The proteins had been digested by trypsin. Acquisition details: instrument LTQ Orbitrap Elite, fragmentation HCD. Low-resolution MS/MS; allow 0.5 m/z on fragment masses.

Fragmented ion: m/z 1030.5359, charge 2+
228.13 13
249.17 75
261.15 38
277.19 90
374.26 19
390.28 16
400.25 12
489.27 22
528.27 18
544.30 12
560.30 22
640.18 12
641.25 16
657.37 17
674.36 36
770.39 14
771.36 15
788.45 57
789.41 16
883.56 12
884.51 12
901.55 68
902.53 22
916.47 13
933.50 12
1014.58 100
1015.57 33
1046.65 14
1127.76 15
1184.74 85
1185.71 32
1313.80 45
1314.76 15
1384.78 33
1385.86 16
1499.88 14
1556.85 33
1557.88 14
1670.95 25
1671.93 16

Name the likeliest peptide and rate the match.
YLLNGDAEGIILNNADINK
Est. probability: 0.99

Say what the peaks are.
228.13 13 unknown
249.17 75 a2
261.15 38 y2
277.19 90 b2
374.26 19 y3
390.28 16 b3
400.25 12 unknown
489.27 22 y4
528.27 18 unknown
544.30 12 b5-NH3
560.30 22 y5
640.18 12 unknown
641.25 16 unknown
657.37 17 y6-NH3 or y12²⁺
674.36 36 y6
770.39 14 y7-H2O
771.36 15 y7-NH3
788.45 57 y7
789.41 16 y7 iso1
883.56 12 y8-H2O or y17-H2O²⁺
884.51 12 unknown
901.55 68 y8
902.53 22 y8 iso1
916.47 13 b9-NH3
933.50 12 b9
1014.58 100 y9
1015.57 33 y9 iso1
1046.65 14 b10
1127.76 15 y10
1184.74 85 y11
1185.71 32 y11 iso1
1313.80 45 y12
1314.76 15 y12 iso1
1384.78 33 y13
1385.86 16 y13 iso1
1499.88 14 y14
1556.85 33 y15
1557.88 14 y15 iso1
1670.95 25 y16
1671.93 16 y16 iso1

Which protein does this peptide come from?
Glucanase (Ccel_1249, B8I0N0, Ruminiclostridium cellulolyticum), residues 649 to 667.

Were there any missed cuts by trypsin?
No site was missed.